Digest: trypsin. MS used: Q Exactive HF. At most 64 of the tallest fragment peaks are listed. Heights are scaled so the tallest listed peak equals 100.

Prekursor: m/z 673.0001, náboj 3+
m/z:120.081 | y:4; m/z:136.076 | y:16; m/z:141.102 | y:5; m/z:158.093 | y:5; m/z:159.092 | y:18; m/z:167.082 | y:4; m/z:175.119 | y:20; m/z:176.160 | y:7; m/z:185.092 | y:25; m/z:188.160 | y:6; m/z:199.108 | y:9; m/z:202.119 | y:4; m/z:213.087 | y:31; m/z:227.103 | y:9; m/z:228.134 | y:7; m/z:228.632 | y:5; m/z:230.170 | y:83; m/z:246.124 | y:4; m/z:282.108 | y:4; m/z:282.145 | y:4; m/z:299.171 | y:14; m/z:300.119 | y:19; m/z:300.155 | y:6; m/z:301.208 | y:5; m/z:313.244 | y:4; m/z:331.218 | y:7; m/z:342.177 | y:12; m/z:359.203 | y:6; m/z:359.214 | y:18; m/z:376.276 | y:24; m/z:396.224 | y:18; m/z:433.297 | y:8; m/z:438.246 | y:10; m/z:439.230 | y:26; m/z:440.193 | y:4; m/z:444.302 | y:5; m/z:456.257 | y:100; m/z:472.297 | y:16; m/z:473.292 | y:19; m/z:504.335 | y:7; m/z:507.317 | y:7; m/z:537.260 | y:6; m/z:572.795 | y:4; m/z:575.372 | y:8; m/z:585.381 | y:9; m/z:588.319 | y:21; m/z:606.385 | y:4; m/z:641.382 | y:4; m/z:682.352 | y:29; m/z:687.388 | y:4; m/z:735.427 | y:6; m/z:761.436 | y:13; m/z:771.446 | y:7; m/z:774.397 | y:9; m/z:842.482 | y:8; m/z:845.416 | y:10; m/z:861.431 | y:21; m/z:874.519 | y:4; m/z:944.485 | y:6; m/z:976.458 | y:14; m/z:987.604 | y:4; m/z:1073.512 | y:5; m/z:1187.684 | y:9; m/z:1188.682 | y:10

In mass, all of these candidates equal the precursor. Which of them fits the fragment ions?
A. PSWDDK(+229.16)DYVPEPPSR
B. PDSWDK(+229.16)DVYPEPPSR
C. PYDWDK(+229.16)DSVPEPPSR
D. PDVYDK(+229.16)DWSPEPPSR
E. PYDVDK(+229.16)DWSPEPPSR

Candidate B: PDSWDK(+229.16)DVYPEPPSR.

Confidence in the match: high, 99%
Ion assignments: 136.076 = Y immonium; 158.093 = y1-NH3; 159.092 = W immonium; 175.119 = y1; 185.092 = a2; 199.108 = internal-PE-CO; 213.087 = b2; 227.103 = internal-PE; 228.632 = y4++; 230.170 = intact tag; 282.108 = b3-H2O; 282.145 = internal-PPS; 300.119 = b3; 342.177 = y3-NH3; 359.203 = y3; 438.246 = y4-H2O; 439.230 = y4-NH3; 456.257 = y4; 473.292 = internal-DK(+229.16); 537.260 = b7++; 588.319 = internal-DK(+229.16)D; 682.352 = y6; 687.388 = internal-DK(+229.16)DV; 735.427 = internal-K(+229.16)DVY; 774.397 = internal-WDK(+229.16)D; 845.416 = y7; 944.485 = y8; 1073.512 = b7